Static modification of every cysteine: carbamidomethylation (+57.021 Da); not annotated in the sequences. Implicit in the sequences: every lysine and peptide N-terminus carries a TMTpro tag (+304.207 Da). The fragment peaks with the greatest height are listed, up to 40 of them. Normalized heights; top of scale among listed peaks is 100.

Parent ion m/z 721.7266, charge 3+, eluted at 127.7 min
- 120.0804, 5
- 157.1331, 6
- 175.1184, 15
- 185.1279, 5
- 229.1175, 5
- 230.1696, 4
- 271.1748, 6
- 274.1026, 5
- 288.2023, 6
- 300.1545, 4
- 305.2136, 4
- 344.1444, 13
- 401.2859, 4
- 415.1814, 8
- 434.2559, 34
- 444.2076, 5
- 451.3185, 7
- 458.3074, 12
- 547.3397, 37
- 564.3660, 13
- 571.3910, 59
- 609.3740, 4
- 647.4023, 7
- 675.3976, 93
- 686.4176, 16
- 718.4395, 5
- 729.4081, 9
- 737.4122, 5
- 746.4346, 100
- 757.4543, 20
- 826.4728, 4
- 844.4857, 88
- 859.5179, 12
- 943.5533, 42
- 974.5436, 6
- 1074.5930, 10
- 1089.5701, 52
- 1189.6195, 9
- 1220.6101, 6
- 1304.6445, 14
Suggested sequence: ELQALDDMVSADIGILR
Estimated probability: 99%
Other contenders: -
Modifications: only the fixed ones | Molecular formula: C87[13C]7H160N22[15N]2O31S | Monoisotopic mass: 2162.1578 Da | Precursor error: +0.1 ppm | Share of listed intensity explained: 94% | Species: Mus musculus | Observed mass: 2162.158 Da | Residues whose order the peaks leave open: none
Peak annotations:
746.43  b4
675.40  b3
844.49  y8
571.39  y5
1089.57  b7
943.55  y9
547.34  b2
434.26  b1
757.45  y7
686.42  y6
175.12  y1
1304.64  y12
344.14  internal-LDD
458.31  y4
859.52  b5
1074.59  y10
1189.62  y11
729.41  b4-NH3
415.18  internal-ALDD
647.40  a3
974.54  b6
271.17  y2-NH3
157.13  internal-AL-CO
1220.61  b8
288.20  y2
229.12  internal-LD
185.13  internal-AL
274.10  internal-SAD
718.44  a4
300.15  internal-ALD
305.21  cleaved tag
401.29  y3
826.47  y8-H2O

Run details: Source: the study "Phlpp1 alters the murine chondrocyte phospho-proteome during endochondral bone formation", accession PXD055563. Sample from Mus musculus. Experimental condition: material: chondrocytes; extract: total protein (unenriched); fraction: 11. Digestion: trypsin. Data were collected on Orbitrap Fusion Lumos.